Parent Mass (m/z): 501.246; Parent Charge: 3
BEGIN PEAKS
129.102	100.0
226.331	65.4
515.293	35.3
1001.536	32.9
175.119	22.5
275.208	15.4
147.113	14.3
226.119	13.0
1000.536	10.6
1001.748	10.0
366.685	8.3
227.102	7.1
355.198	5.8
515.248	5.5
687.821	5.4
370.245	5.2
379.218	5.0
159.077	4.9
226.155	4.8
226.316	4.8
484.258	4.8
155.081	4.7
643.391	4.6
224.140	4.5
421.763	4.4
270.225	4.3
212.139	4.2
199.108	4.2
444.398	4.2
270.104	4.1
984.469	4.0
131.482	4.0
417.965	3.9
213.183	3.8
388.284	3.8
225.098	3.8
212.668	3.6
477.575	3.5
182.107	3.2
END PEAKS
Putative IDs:
1) KNEEDENKPKDR (90%)
Molecular formula: C60H100N20O25
Bond coverage: 4 of 11
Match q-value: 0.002
Protein match: SBF1/SBF2 domain-containing protein (6430548M08Rikl, A6IZL7)
Residues: 255-266
Protein's organism: Rattus norvegicus
Marked peaks:
515.293,y4+
175.119,y1+
226.119,b2-NH3+
379.218,y6++
643.391,y5+
984.469,y8-NH3+

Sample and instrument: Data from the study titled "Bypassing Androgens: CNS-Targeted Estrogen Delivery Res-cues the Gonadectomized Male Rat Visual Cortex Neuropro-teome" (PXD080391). The biological material was derived from Rattus norvegicus. Visual cortex homogenized in 8 M urea, reduced, alkylated, trypsin digested, C18 cleanup; nanoLC on PepMap Neo C18 with Orbitrap Exploris 480, positive mode, DDA (90 min gradient) and DIA (60 min, variable 8 m/z windows). Sample details: strain: Brown Norway; material: visual cortex. The digesting enzyme was trypsin. Spectrometer: Orbitrap Exploris 480.